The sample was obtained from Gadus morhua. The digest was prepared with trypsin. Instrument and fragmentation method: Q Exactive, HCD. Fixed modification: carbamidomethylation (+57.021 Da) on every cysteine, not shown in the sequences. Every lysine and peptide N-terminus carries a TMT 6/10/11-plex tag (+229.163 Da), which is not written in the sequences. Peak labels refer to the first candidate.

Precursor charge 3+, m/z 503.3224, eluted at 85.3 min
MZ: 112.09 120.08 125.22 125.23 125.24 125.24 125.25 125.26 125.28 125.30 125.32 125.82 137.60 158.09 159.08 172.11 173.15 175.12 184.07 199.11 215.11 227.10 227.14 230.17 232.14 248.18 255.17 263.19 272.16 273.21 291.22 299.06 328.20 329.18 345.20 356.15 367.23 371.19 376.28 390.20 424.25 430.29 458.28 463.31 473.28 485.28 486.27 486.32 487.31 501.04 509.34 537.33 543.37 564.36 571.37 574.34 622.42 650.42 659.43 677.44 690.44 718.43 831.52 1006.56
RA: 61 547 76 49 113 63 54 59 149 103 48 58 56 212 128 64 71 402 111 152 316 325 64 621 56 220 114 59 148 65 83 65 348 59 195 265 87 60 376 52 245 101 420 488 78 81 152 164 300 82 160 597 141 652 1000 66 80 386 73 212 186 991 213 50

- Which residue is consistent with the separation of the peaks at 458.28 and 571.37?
  It works out to 113.09, which fits leucine or isoleucine (L/I) (residue mass 113.08).

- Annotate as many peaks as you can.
  120.08,immonium F
230.17,tag ion
345.20,b1
376.28,y1
430.29,a2
458.28,b2
463.31,y2
543.37,a3
564.36,y3
571.37,b3
659.43,y4-H2O
677.44,y4
690.44,a4
718.43,b4
831.52,b5

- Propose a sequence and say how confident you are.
  DLLFILTSK, probability 0.99